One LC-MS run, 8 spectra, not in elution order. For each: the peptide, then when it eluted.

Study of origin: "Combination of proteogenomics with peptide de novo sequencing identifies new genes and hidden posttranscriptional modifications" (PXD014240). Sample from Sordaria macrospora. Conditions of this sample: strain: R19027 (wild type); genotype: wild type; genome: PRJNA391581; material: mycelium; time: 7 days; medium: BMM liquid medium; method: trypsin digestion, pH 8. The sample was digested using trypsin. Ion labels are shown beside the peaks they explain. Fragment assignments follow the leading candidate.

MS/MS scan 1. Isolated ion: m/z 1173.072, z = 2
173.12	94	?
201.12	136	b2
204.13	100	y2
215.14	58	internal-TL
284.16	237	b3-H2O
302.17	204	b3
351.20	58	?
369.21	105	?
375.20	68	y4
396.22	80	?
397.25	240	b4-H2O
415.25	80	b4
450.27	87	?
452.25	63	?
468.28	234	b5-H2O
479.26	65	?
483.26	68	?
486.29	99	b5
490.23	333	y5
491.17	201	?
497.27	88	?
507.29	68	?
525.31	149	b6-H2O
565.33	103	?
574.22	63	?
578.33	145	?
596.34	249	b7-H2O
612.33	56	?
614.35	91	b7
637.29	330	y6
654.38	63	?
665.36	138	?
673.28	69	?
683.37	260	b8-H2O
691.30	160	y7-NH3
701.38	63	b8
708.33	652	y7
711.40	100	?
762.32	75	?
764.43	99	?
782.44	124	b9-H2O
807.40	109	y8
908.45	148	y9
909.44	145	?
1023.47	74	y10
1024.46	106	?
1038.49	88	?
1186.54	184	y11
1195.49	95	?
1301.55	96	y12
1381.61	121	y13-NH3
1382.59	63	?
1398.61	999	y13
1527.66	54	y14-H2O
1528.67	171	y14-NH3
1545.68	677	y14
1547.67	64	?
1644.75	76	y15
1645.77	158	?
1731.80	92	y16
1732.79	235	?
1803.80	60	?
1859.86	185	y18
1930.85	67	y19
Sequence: TVTLAGASVFPDYDTVAFN[Deamidated]GNGK
Confidence in the match: 95%
tR = 81.7 min

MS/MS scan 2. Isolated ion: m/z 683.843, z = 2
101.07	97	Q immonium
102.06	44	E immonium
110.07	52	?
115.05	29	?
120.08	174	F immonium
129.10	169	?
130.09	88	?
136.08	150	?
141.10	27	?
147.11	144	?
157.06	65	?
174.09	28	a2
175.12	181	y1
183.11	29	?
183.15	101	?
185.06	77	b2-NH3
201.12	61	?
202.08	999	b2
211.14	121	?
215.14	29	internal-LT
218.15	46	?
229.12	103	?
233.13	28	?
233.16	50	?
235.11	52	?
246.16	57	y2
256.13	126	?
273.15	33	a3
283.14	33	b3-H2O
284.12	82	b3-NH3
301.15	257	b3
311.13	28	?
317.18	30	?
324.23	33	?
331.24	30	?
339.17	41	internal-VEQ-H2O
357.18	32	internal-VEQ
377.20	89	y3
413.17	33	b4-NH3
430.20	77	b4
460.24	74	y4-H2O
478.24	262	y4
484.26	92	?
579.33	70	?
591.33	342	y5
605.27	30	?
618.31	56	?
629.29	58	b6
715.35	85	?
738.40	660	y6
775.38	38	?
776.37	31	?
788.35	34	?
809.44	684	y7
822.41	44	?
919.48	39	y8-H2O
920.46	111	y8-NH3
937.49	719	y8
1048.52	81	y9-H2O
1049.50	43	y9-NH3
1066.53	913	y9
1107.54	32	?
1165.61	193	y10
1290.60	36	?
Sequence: SNVEQAFLTMAR
Confidence in the match: 99%
tR = 59.3 min

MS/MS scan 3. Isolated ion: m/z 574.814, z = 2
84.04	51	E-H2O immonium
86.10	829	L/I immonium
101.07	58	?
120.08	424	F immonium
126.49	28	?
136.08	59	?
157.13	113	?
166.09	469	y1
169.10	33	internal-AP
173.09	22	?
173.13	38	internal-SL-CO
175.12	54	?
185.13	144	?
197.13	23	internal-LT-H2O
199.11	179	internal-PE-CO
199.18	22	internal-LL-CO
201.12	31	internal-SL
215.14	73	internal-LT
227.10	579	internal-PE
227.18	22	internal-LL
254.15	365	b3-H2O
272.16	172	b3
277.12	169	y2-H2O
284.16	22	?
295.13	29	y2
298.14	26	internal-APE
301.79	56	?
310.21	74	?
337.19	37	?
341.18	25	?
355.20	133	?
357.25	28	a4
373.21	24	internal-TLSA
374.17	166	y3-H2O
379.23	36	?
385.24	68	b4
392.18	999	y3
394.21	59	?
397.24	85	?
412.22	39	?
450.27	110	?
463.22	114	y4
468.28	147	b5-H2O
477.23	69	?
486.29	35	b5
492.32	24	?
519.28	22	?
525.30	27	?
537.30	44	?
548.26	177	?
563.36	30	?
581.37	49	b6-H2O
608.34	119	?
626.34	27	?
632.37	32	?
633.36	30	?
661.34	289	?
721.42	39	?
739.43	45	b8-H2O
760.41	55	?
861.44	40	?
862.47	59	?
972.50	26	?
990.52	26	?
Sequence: ASLLTLSAPEF
Confidence in the match: 99%
tR = 89.9 min

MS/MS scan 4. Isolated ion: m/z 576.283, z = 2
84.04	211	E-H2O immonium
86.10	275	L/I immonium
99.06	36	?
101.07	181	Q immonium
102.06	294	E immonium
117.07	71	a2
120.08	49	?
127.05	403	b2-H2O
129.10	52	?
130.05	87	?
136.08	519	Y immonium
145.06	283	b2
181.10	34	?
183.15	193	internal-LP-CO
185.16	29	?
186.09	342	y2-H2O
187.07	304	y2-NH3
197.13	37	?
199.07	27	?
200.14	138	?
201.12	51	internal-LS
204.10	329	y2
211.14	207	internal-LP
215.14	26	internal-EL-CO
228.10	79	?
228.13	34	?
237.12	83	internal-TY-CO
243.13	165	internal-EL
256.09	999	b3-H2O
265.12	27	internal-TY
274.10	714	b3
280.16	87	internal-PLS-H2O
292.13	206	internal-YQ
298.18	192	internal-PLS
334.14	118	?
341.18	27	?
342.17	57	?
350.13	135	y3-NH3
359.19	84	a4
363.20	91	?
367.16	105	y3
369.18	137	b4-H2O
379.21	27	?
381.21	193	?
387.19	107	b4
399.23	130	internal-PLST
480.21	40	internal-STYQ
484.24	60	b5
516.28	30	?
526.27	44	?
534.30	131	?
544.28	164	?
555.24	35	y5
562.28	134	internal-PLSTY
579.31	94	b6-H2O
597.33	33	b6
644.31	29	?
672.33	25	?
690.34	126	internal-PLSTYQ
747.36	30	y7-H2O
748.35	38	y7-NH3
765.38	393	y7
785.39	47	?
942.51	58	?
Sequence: GSELPLSTYQG
Confidence in the match: 99%
tR = 53.3 min

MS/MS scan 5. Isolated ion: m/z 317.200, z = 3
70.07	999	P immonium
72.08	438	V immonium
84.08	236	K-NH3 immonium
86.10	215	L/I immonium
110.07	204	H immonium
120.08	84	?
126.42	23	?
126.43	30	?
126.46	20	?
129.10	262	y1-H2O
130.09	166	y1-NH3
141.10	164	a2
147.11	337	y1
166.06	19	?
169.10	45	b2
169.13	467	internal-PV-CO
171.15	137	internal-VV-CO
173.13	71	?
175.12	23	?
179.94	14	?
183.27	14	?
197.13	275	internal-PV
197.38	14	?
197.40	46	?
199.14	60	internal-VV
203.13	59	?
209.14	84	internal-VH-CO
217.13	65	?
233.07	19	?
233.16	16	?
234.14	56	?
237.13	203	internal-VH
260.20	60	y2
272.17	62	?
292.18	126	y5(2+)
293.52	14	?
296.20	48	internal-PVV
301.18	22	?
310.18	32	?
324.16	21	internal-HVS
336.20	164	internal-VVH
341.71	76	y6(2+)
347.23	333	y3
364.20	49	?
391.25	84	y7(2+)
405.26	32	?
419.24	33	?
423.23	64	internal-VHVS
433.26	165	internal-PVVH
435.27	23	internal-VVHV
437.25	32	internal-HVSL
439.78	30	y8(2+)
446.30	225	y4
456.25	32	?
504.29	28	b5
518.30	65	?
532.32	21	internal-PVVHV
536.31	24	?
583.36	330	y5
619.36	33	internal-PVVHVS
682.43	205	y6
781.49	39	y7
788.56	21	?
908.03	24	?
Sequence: APVVHVSLK
Confidence in the match: 99%
tR = 21.5 min

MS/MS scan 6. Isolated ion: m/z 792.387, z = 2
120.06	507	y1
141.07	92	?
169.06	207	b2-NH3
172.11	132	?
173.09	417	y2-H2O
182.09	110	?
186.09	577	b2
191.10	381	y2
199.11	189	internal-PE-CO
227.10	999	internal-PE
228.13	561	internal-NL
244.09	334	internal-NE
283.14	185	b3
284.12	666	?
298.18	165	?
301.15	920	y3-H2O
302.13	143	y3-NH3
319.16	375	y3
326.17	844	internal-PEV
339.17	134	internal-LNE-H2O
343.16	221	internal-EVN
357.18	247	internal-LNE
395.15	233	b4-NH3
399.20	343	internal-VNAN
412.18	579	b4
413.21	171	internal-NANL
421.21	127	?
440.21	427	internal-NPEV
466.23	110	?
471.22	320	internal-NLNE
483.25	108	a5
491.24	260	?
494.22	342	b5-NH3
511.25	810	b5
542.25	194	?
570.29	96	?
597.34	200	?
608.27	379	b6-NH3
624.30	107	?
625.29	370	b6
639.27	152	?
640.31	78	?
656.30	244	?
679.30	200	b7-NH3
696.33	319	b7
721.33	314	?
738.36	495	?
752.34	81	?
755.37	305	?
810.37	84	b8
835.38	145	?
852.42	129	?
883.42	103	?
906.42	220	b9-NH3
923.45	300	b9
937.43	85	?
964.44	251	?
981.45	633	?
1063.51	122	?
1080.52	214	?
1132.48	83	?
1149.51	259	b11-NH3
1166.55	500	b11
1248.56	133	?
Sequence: ANPEVNANLNEVQAT
Confidence in the match: 99%
tR = 45.8 min

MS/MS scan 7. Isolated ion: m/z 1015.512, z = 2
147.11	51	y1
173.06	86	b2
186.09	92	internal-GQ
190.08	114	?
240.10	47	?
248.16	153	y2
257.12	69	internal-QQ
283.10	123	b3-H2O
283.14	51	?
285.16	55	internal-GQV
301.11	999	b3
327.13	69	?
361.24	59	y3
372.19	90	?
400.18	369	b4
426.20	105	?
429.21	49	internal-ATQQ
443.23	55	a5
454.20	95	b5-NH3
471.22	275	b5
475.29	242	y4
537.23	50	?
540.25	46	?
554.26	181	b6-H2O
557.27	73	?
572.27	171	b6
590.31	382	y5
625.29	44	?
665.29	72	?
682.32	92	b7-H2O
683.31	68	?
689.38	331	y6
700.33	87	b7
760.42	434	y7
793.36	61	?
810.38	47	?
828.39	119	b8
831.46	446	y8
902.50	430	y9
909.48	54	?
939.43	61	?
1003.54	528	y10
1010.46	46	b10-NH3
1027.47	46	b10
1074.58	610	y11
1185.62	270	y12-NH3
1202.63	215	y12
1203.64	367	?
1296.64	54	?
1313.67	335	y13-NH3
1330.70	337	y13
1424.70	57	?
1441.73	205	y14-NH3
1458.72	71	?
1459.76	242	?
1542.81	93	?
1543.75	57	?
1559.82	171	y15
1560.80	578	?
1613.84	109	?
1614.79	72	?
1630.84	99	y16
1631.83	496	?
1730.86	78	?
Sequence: DGQVATQQQATAAAVDNLTK
Confidence in the match: 99%
tR = 47.6 min

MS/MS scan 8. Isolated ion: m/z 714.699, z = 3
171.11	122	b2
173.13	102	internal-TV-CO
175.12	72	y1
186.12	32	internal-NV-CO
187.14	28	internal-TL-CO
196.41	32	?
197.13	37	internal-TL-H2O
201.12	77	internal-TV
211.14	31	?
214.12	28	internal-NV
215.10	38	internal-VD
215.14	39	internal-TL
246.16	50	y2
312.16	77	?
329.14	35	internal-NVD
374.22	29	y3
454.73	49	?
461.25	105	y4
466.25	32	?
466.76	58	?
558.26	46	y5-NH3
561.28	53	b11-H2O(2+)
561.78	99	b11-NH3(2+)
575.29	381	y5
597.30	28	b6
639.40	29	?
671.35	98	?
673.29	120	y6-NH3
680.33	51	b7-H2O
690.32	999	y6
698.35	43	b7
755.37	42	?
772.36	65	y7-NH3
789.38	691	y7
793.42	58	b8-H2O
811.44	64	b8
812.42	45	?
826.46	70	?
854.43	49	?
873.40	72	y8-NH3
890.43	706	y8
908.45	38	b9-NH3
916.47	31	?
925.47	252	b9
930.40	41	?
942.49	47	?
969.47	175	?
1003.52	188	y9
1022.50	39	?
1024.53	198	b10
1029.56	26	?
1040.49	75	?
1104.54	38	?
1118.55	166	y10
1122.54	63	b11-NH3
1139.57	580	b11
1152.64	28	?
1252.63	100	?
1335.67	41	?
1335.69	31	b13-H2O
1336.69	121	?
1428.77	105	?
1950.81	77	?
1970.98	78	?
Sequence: VATTSHTLNVDLTVDNSQAR
Confidence in the match: 99%
tR = 39.4 min